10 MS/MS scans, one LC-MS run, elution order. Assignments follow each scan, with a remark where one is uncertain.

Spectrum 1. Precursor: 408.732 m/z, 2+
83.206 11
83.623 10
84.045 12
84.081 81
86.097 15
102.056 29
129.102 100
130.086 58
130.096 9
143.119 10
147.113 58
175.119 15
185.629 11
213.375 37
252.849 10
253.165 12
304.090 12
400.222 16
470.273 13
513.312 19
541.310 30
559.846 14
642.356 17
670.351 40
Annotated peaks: -
First choice: no reliable match

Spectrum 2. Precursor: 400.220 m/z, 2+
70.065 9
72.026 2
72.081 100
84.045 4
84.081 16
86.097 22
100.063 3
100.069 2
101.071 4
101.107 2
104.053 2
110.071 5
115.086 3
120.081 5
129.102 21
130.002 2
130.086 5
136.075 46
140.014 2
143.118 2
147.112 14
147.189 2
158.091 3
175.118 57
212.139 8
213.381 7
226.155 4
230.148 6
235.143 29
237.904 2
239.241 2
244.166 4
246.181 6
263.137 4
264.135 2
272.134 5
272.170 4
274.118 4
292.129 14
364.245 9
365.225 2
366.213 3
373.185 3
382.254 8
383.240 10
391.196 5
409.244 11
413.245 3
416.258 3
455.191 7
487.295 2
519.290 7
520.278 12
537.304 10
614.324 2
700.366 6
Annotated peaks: -
First choice: no reliable match

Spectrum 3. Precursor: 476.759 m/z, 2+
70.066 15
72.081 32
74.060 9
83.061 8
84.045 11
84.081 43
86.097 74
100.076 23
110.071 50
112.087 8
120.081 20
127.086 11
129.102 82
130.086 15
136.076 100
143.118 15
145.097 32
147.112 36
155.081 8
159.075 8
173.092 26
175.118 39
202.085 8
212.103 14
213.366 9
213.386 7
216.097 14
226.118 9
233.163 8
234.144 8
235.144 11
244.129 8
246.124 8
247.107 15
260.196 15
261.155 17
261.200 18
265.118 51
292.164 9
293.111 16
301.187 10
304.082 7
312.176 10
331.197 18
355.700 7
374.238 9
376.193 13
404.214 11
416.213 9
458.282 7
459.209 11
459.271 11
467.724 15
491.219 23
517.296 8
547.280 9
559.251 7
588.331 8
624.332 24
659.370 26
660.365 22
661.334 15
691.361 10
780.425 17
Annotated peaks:
  147.112 y1 +K
  261.155 y2 +N
  374.238 y3 +I
  624.332 y5 +SY
  780.425 y7 +GV
  173.092 b2 +AT
  416.213 b5 +GVS
  129.102 y1-H2O
  130.086 y1-NH3
  244.129 y2-NH3
  155.081 b2-H2O
  212.103 b3-H2O
  145.097 a2
  72.081 V immonium
  74.060 T immonium
  84.081 K-NH3 immonium
  86.097 L/I immonium
  136.076 Y immonium
First choice: ATGVSYINK, good
Formula: C42H69N11O14 | Calculated monoisotopic mass: 951.5025 Da | Matched intensity: 46%
Likely interfering peptide: YEAALGAEK/2 at m/z 476.24, with b2 293.111, y4 404.214, y5 517.296, y6 588.331, y7 659.370

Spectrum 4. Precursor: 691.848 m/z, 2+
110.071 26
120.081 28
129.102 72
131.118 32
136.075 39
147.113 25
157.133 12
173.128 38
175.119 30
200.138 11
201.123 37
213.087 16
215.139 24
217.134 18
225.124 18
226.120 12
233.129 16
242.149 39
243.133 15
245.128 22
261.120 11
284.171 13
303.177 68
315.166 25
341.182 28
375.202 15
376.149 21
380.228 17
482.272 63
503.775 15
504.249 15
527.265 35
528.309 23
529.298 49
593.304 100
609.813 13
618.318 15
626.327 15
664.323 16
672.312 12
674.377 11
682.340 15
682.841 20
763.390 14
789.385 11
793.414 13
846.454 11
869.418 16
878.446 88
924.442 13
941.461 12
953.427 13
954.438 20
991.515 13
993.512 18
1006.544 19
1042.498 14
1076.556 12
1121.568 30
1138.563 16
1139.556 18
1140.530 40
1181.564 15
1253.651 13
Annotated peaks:
  175.119 y1 +R
  303.177 y2 +Q
  527.265 y4 +SH
  664.323 y5 +H
  763.390 y6 +V
  991.515 y8 +ID
  1138.563 y9 +F
  618.318 y10 2+ +P
  245.128 b2 +FP
  1121.568 y9-NH3
  609.813 y10-NH3 2+
  217.134 a2
  682.841 parent-H2O 2+
  110.071 H immonium
  120.081 F immonium
  1139.556 y9 13C
First choice: FPFIDVHSHQR, good
Formula: C64H91N19O16 | Calculated monoisotopic mass: 1381.6891 Da | Matched intensity: 24%
Likely interfering peptide: YPDKWVPAYSR/2 at m/z 691.35, with b2 261.120, b3 376.149, y5 593.304, y7 878.446, y8 1006.544

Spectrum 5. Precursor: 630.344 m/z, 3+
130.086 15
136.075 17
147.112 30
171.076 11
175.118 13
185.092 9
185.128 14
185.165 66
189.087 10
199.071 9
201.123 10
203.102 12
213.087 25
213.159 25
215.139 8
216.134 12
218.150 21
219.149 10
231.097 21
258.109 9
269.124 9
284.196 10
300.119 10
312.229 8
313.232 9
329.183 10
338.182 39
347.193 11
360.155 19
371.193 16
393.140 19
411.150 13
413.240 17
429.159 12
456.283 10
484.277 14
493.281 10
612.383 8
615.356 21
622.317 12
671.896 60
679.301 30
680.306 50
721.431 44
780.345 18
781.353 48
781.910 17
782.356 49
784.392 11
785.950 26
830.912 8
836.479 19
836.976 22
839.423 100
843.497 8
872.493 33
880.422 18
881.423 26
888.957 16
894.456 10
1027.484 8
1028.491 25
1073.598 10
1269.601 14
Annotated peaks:
  147.112 y1 +K
  493.281 y4 +MSK
  622.317 y5 +E
  1073.598 y9
  615.356 y10 2+ +R
  671.896 y11 2+ +L
  721.431 y12 2+ +V
  785.950 y13 2+ +E
  836.479 y14 2+ +T
  130.086 y1-NH3
  199.071 b2-H2O
  300.119 b3-H2O
  429.159 b4-H2O
  894.456 b8-H2O
  189.087 a2
  484.277 QLLE internal
  836.976 y14 2+ 13C
First choice: ESTEVLRPQLLEMSKK as its M+1 isotope, good
Formula: C81H142N22O27S | Calculated monoisotopic mass: 1887.0135 Da | Matched intensity: 26%

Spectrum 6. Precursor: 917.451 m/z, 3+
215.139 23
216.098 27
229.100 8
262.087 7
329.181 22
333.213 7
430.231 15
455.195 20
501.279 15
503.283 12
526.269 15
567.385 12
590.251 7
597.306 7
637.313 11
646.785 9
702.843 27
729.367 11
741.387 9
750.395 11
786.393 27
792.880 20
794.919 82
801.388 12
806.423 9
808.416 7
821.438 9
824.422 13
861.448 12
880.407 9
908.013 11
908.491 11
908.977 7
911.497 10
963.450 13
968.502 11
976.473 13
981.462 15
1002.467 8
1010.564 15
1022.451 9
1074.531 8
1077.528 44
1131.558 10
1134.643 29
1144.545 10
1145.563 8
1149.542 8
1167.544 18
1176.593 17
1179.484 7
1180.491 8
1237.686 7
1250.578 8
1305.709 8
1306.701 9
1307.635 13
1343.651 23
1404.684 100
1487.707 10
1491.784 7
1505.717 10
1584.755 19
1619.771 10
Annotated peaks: -
First choice: unknown

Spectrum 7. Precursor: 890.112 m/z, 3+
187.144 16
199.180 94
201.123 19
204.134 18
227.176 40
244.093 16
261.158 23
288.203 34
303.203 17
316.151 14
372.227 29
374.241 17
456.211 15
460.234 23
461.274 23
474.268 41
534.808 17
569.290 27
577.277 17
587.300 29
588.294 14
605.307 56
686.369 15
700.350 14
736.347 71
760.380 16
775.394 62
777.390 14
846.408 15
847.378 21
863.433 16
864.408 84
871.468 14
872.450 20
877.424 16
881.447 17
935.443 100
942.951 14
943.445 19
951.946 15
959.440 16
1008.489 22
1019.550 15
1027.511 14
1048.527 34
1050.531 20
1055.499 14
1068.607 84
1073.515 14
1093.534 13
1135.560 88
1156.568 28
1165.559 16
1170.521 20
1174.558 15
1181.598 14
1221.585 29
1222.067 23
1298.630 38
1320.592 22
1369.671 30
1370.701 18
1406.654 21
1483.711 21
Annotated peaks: -
First choice: unknown

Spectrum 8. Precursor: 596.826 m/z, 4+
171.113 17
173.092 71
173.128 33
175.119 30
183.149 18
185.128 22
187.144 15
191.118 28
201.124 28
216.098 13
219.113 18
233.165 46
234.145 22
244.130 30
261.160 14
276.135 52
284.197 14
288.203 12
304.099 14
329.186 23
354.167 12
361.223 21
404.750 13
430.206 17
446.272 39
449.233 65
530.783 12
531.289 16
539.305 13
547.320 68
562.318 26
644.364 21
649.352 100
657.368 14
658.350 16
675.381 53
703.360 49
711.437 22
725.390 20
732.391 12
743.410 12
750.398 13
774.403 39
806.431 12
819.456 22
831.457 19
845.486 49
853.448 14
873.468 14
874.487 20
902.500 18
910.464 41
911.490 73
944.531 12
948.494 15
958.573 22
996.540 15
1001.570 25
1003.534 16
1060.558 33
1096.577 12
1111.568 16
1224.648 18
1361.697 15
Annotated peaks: -
First choice: no confident match
Several fragments fit a peptide of similar m/z: FLDDKLVLGLQTSIAR/3 at m/z 597.01, with y1 175.119, b2 261.160, y4 446.272, y5 547.320, y6 675.381, b6 732.391, b7 831.457, y8 845.486, y9 958.573, b9 1001.570

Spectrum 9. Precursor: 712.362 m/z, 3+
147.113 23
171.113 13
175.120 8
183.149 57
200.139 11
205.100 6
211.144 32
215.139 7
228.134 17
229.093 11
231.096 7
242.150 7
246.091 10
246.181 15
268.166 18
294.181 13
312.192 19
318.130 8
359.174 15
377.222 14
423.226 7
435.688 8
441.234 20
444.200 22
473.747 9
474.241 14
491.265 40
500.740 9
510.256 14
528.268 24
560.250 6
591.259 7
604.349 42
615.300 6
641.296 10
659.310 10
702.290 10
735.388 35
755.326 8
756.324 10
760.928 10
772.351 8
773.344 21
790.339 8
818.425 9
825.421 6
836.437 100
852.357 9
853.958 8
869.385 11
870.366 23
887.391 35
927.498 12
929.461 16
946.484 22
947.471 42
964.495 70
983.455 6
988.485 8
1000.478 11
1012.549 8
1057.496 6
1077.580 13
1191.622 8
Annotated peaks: -
First choice: unidentified

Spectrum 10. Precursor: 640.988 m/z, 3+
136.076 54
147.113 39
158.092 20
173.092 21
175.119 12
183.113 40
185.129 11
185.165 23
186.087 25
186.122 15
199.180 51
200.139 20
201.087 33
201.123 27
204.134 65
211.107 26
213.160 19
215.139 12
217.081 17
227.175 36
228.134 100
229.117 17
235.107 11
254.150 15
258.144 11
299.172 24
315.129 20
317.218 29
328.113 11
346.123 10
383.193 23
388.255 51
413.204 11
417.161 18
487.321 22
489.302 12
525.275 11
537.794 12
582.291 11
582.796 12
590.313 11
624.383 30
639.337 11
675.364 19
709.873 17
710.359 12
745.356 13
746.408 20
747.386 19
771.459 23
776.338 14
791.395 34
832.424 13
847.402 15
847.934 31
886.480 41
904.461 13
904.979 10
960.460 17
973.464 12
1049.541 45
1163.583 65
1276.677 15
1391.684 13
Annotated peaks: -
First choice: unassigned

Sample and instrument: The sample derives from Maribacter sp. MAR_2009_72. Conditions of this sample: strain: MAR_2009_72 (DSM 29384); material: cells; medium: HaHa_100V with 0.3 g/L casamino acids; treatment: galactose; dose: 2 g/L; time: harvest at OD600 0.25. Proteolysis was carried out with trypsin. MS instrument: Q Exactive HF | fragmentation: HCD.